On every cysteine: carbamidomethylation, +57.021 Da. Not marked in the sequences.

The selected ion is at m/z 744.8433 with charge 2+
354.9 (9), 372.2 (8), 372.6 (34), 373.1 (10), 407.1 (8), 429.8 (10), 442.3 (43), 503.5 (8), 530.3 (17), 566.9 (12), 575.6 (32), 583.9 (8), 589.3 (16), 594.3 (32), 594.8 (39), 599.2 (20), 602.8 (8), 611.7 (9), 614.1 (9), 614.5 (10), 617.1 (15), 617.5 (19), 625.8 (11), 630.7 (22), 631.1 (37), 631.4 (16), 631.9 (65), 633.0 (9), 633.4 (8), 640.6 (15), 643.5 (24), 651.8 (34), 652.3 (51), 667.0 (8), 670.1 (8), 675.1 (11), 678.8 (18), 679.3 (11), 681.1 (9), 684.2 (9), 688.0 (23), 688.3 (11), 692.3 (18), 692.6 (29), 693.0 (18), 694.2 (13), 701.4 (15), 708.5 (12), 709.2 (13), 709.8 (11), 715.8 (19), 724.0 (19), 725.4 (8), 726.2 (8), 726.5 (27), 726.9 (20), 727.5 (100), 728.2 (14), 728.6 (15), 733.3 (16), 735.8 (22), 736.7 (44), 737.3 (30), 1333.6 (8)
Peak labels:
| m/z | ion |
|---|---|
| 530.3 | y5 |
| 372.6 | y7^2 |
| 429.8 | y8^2 |
| 594.3 | y11^2 |
| 652.3 | y12^2 |
| 503.5 | b5 |
| 631.1 | b6 |
| 725.4 | y7-18 |
| 614.1 | b6-17 |
| 728.2 | b7-18 |
| 735.8 | prec-18^2 |
| 736.7 | prec-17^2 |
Plausible peptides: {"ADDNSQDGRGGLQR": "confident"}
PTMs: none
Formula: C56H93N23O25
Monoisotopic mass: 1487.6713 Da
Mass error: +0.5 ppm
Share of listed intensity explained: 23%
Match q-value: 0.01
Measured neutral mass: 1487.672 Da
Stretches of unproven order: A1-D2, N4-S5, G8-R9, G10-R14

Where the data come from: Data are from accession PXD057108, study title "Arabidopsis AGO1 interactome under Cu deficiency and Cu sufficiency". The analysed material came from Arabidopsis thaliana. Experimental condition: strain: Col-0; material: seedlings; time: 12 days growth; extract: Strep-Tactin affinity purification of TST-AGO1 complexes. The peptides come from proteins digested with trypsin. Acquisition details: instrument Orbitrap Fusion, fragmentation CID. Fragment m/z values are accurate only to about 0.5.